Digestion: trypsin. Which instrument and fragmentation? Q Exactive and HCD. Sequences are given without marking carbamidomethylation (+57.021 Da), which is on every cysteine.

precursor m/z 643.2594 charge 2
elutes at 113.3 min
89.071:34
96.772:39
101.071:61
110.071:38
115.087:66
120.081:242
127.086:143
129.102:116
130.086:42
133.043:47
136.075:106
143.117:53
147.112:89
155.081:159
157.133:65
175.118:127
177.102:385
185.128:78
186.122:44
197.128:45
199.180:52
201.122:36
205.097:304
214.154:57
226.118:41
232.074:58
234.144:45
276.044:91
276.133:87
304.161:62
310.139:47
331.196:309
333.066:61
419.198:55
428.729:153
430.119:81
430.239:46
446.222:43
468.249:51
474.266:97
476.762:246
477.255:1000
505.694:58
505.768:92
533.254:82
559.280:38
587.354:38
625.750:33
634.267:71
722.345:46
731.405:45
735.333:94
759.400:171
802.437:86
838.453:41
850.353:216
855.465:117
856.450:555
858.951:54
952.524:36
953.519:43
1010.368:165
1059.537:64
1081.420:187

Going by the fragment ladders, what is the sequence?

From precursor m/z 643.2594 and charge 2+, the neutral mass comes to 1284.504 Da.

Take water plus a proton (19.018) as the start and read the y series from the C-terminus:
y1 147.112: +128.094 = K
y2 234.144: +87.032 = S
y3 331.196: +97.052 = P
y4 446.222: +115.026 = D
y5 533.254: +87.032 = S
y? 735.333: +202.079 = a gap, perhaps A + M, or T + T
y? 850.353: +115.020 = D
y? 1081.420: +231.067 = a gap, perhaps A + C(+57.02)
How far from the last y ion to MH+? 204.09 = a gap, perhaps F + G

b ladder from the N-terminus, baseline proton = 1.007:
b2 205.097: +204.090 = a gap, perhaps F + G
b3 276.133: +71.036 = A

Joining the ladders at b 276.133 and y 850.353: 160.03 = C(+57.02)

From these steps alone: [gap 204.090]ACD[gap 202.079]SDPSK.

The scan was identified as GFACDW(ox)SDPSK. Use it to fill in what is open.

- GF: calculated 204.090, observed 204.090
- W(ox): calculated 202.074, observed 202.079
The peptide's calculated mass is 1284.508 Da.

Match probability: 0.90
Peaks accounted for: F immonium at 120.081; y1-H2O at 129.102; y1-NH3 at 130.086; C(cam) immonium at 133.043; y1 at 147.112; a2 at 177.102; b2 at 205.097; y2 at 234.144; b3 at 276.133; y3 at 331.196; y4 at 446.222; y8 2+ at 505.694; y5 at 533.254; y6 at 735.333; y7 at 850.353; y9 at 1081.420